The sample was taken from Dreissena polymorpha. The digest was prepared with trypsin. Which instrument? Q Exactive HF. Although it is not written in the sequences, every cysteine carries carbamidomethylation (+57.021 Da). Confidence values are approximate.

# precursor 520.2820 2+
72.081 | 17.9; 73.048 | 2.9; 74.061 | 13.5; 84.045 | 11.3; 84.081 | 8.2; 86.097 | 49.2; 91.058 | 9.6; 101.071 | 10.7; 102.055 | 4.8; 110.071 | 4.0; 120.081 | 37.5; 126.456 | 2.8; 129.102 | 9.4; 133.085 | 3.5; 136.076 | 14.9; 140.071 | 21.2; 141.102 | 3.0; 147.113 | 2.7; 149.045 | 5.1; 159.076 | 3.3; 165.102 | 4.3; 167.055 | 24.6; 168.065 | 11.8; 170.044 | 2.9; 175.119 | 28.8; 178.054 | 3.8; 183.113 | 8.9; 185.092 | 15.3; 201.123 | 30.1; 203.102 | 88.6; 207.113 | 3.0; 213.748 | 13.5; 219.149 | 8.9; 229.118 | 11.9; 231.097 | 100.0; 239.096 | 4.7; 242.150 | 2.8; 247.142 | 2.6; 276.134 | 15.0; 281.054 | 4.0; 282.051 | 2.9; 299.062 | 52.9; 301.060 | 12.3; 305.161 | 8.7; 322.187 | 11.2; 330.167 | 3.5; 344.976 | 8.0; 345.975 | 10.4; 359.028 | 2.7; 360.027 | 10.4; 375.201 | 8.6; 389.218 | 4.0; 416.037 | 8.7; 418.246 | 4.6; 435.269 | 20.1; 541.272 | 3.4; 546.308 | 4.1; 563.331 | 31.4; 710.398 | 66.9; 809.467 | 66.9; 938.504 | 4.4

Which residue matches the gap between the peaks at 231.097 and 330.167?
With a residue mass of 99.068, valine (V) matches the gap of 99.070.

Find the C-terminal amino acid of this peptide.
That is arginine (R).

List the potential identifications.
TEVFQLFR [secure]

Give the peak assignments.
231.097 b2, 203.102 a2, 710.398 y5, 809.467 y6, 86.097 L/I immonium, 120.081 F immonium, 563.331 y4, 201.123 int EV-CO, 175.119 y1, 435.269 y3, 72.081 V immonium, 276.134 int FQ, 74.061 a1, 229.118 int EV, 84.045 E-H2O immonium, 322.187 y2, 101.071 Q immonium, 219.149 int VF-CO, 305.161 y2-NH3, 375.201 int VFQ, 102.055 E immonium, 418.246 y3-NH3, 938.504 y7, 546.308 y4-NH3, 389.218 int FQL, 330.167 b3, 242.150 int QL, 247.142 int VF